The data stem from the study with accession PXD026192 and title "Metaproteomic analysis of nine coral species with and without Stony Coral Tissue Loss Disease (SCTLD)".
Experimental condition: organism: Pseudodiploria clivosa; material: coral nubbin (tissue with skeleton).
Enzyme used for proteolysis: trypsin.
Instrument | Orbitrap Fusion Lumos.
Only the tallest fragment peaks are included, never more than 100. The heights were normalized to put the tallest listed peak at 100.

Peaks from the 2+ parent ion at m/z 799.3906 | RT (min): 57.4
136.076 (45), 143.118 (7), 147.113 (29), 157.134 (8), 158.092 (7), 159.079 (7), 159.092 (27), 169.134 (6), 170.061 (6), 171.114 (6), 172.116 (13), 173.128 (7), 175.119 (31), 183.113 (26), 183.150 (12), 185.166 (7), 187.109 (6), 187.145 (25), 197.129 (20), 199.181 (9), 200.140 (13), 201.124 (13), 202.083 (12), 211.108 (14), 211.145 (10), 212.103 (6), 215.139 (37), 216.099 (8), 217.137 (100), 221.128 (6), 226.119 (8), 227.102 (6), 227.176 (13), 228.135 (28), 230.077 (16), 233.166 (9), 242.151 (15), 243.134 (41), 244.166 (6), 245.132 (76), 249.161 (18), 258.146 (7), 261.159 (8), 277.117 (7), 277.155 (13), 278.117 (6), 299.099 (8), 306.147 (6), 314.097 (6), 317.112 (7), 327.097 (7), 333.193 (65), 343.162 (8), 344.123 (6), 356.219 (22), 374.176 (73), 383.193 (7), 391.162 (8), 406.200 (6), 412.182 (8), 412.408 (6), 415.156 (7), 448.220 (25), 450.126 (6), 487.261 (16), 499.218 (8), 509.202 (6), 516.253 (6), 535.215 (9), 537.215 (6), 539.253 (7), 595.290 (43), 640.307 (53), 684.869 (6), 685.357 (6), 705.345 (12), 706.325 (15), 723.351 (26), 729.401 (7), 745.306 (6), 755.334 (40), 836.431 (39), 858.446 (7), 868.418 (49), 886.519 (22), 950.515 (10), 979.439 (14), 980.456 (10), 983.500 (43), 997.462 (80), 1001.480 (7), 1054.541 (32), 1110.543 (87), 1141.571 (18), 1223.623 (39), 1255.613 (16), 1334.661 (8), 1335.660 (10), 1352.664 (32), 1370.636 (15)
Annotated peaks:
147.113,y1
159.092,immonium W
200.140,a2
211.108,b2-NH3
228.135,b2
299.099,int(DNS-H2O)
306.147,int(SAF)
317.112,int(DNS)
333.193,y2
343.162,b3
344.123,int(NDN)
391.162,int(QFN[Deamidated])
448.220,y3
595.290,y4
706.325,y5-NH3
723.351,y5
836.431,y6
983.500,y7
1054.541,y8
1141.571,y9
1255.613,y10
1370.636,y11
Best hit: LNDNSAFLQFN[Deamidated]WK
Estimated confidence: very strong
PTMs: deamidation on N11 | Elemental formula: C74H104N18O22 | Calculated mass: 1596.7573 Da | Error: +5.9 ppm | Bonds covered: 11 of 12 | Order not shown by the fragments: L1-N2